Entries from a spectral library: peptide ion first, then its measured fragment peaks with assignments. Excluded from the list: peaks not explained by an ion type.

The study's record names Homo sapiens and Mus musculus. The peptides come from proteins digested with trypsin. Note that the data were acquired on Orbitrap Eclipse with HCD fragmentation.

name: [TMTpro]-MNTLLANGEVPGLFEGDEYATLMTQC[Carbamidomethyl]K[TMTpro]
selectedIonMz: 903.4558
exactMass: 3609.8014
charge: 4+
120.080 = 17 [imm(F)], 136.075 = 16 [imm(Y)],
155.081 = 31 [PG internal], 172.071 = 11 [NG internal],
186.087 = 7 [AN internal], 187.071 = 5 [GE internal],
187.144 = 6 [TL-CO internal], 215.139 = 5 [TL internal],
230.113 = 4 [TQ internal], 243.109 = 10 [ANG internal],
245.077 = 6 [DE internal], 249.123 = 4 [FE-CO internal],
268.165 = 28 [PGL internal], 277.118 = 8 [FE internal],
284.087 = 9 [EGD-H2O internal], 301.114 = 11 [NGE internal],
302.098 = 5 [EGD internal], 305.214 = 19 [intact tag],
372.151 = 4 [ANGE internal], 408.259 = 5 [a1],
415.234 = 8 [PGLF internal], 436.255 = 17 [b1],
449.167 = 5 [FEGD internal], 451.320 = 37 [y1],
544.277 = 10 [PGLFE internal], 550.298 = 28 [b2],
601.299 = 5 [PGLFEG internal], 611.351 = 47 [y2],
623.351 = 8 [a3], 633.335 = 21 [b3-H2O],
651.345 = 87 [b3], 722.384 = 9 [y3-NH3],
736.435 = 15 [a4], 739.409 = 13 [y3],
746.420 = 9 [b4-H2O], 764.430 = 100 [b4],
840.457 = 25 [y4], 849.519 = 4 [a5],
877.513 = 49 [b5], 948.551 = 21 [b6],
971.498 = 13 [y5], 1062.594 = 5 [b7],
1084.580 = 4 [y6], 1185.630 = 6 [y7],
1231.634 = 5 [b9-NH3], 1248.658 = 11 [b9]
Chance of being right: 0.99

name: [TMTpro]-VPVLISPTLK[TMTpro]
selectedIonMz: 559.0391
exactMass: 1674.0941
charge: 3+
157.097 = 4 [SP-CO internal], 169.133 = 3 [PV-CO internal],
171.113 = 7 [PT-CO internal], 173.128 = 1 [IS-CO internal],
181.097 = 7 [PT-H2O internal], 183.113 = 1 [IS-H2O internal],
185.092 = 4 [SP internal], 197.128 = 6 [PV internal],
199.108 = 7 [PT internal], 199.180 = 2 [LI-CO internal],
201.123 = 3 [IS internal], 227.175 = 1 [LI internal],
268.129 = 4 [SPT-H2O internal], 282.706 = 1 [y2^2],
286.140 = 2 [SPT internal], 296.197 = 2 [LIS-H2O internal],
305.214 = 17 [intact tag], 310.212 = 2 [PVL internal],
314.207 = 1 [LIS internal], 376.288 = 21 [a1],
381.756 = 5 [y4^2], 404.283 = 100 [b1],
451.320 = 53 [y1], 501.336 = 6 [b2],
564.404 = 26 [y2], 572.409 = 9 [a3],
600.404 = 61 [b3], 647.441 = 2 [y3-H2O],
665.452 = 19 [y3], 685.493 = 4 [a4],
713.488 = 46 [b4], 744.495 = 2 [y4-H2O],
762.505 = 20 [y4], 826.572 = 4 [b5],
849.536 = 6 [y5], 895.594 = 2 [b6-H2O],
913.605 = 2 [b6]
Chance of being right: 0.99